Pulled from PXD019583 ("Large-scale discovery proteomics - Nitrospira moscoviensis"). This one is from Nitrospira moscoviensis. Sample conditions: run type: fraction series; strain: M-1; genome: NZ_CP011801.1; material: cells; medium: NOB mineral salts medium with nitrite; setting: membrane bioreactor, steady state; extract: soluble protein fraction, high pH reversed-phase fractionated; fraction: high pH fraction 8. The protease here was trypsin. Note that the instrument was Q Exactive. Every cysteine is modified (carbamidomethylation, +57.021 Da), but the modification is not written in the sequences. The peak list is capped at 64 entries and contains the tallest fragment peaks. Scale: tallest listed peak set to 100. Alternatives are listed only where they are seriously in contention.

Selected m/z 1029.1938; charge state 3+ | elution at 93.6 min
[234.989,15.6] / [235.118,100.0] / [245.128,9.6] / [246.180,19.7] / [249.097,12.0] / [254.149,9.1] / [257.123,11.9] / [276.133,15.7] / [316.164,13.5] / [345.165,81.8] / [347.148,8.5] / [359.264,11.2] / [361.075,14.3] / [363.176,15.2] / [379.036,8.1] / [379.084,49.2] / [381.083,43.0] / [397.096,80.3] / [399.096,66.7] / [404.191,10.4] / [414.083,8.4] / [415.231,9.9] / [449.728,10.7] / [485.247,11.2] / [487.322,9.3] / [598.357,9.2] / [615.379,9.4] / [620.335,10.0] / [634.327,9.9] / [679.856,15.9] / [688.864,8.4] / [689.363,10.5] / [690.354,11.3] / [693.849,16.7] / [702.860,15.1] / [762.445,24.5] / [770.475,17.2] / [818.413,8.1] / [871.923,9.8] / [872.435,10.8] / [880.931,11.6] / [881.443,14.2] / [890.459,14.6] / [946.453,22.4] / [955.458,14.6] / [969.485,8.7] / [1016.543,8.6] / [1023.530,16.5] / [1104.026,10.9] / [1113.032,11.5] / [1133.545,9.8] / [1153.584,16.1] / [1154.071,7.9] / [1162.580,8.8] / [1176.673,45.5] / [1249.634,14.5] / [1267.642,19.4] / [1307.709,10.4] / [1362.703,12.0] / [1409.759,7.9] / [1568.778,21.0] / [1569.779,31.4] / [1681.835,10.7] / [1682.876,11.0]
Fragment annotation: b2 at 235.118, int. PF at 245.128, y2 at 246.180, int. QQ at 257.123, int. FQ at 276.133, int. PFA at 316.164, b3-H2O at 345.165, y3 at 359.264, b3 at 363.176, int. FQQ at 404.191, int. PFAV at 415.231, b8^2 at 449.728, b9^2 at 485.247, y4 at 487.322, y5-NH3 at 598.357, y5 at 615.379, b13^2 at 634.327, int. PQHVVE at 690.354, b14-H2O^2 at 693.849, b14^2 at 702.860, y6 at 762.445, b17-H2O^2 at 880.931, b18-H2O^2 at 946.453, b18^2 at 955.458, b9 at 969.485, b21-H2O^2 at 1104.026, b21^2 at 1113.032, b22^2 at 1162.580, y10 at 1176.673, b13-H2O at 1249.634, b13 at 1267.642, y11 at 1307.709, y13 at 1568.778, y13 M+1 at 1569.779
Matches:
1. HPQHVVEAALAGGHICTMPFAVFQQLVK 0.98
Modifications: only the fixed ones | Share of listed intensity explained: 55% | Cleavages seen: 15 of 27 | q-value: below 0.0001 | Source protein: Probable transaldolase (tal, A0A0K2G788) | Location: 167-194 | Organism: Nitrospira moscoviensis | Precursor neutral mass: 3084.560 Da